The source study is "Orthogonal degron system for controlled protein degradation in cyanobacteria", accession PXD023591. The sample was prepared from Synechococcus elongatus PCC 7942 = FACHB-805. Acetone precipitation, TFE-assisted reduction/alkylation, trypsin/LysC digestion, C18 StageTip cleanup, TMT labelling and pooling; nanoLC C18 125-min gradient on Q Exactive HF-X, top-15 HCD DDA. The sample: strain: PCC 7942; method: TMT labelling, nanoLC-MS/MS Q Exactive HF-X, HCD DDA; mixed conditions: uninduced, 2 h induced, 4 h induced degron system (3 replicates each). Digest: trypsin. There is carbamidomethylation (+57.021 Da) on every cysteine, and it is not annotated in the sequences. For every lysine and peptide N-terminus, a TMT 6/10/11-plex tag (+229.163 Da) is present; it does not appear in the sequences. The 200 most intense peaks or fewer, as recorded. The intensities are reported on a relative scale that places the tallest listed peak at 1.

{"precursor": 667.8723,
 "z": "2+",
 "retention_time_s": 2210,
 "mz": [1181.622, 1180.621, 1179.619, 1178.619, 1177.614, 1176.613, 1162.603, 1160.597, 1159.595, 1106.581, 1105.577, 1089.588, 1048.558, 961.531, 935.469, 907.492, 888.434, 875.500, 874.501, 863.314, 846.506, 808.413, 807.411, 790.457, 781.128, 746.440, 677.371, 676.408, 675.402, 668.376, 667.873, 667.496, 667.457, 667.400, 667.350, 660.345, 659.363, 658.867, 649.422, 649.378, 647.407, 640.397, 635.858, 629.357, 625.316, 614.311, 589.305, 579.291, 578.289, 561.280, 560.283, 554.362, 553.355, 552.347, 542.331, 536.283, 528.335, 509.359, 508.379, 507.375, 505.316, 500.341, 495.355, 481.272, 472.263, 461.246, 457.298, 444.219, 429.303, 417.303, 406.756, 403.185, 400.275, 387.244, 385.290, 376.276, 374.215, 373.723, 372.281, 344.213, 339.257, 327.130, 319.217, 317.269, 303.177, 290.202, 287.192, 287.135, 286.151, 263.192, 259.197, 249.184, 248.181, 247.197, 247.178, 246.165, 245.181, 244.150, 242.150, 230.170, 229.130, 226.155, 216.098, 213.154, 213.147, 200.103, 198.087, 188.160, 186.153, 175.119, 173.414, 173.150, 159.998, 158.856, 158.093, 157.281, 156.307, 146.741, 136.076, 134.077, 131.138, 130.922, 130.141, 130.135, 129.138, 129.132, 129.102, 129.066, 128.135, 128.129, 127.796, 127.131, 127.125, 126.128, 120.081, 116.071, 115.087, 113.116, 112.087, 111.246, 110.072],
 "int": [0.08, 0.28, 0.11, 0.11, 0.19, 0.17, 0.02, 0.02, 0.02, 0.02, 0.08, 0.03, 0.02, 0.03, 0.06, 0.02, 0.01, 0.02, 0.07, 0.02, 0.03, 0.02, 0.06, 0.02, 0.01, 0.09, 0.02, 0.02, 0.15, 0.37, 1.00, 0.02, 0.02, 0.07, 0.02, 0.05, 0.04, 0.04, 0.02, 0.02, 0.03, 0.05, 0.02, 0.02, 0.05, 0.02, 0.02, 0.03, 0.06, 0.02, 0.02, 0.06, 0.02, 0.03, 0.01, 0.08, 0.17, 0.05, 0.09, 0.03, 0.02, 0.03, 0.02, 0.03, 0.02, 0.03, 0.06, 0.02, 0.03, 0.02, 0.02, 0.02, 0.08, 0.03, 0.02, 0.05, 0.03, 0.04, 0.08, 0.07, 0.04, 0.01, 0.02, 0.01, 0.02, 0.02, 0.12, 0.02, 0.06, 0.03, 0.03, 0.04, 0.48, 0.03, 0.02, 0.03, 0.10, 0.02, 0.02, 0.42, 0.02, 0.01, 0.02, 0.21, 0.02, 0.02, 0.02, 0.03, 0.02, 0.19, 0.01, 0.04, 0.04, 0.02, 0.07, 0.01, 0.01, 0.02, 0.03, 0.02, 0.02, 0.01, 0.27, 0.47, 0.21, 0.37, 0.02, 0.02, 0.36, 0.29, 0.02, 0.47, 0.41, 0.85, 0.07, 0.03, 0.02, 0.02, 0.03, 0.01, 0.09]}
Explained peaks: 175.119 y1 +R, 303.177 y3 +GA, 374.215 y4 +A, 461.246 y5 +S, 589.305 y6 +Q, 660.345 y7 +A, 807.411 y8 +F, 935.469 y9 +Q, 1048.558 y10 +L, 287.192 b1 +G, 400.275 b2 +L, 528.335 b3 +Q, 675.402 b4 +F, 746.440 b5 +A, 874.501 b6 +Q, 961.531 b7 +S, 1089.588 b9 +AG, 158.093 y1-NH3, 229.130 y2-NH3, 286.151 y3-NH3, 444.219 y5-NH3, 259.197 a1, 372.281 a2, 500.341 a3, 647.407 a4, 846.506 a6, 658.867 prec-H2O(2+), 659.363 prec-NH3(2+), 667.873 prec(2+), 198.087 internal SAG-H2O, 200.103 internal AGA, 216.098 internal SAG, 287.135 internal AQS, 112.087 immonium R-NH3, 120.081 immonium F, 230.170 whole tag, 126.128 reporter ion, 127.125 reporter ion, 127.131 reporter ion, 128.129 reporter ion, 128.135 reporter ion, 129.132 reporter ion, 129.138 reporter ion, 130.135 reporter ion, 130.141 reporter ion, 131.138 reporter ion, 668.376 prec(2+) M+1, 676.408 b4 M+1, 808.413 y8 M+1, 875.500 b6 M+1
Candidate peptides: {"GLQFAQSAGAR": "99%"}
Theoretical neutral mass: 1333.7305 Da; Precursor mass error: -0.4 ppm; Matched intensity: 64%; Bond coverage: 10 of 10; Precursor neutral mass: 1333.730 Da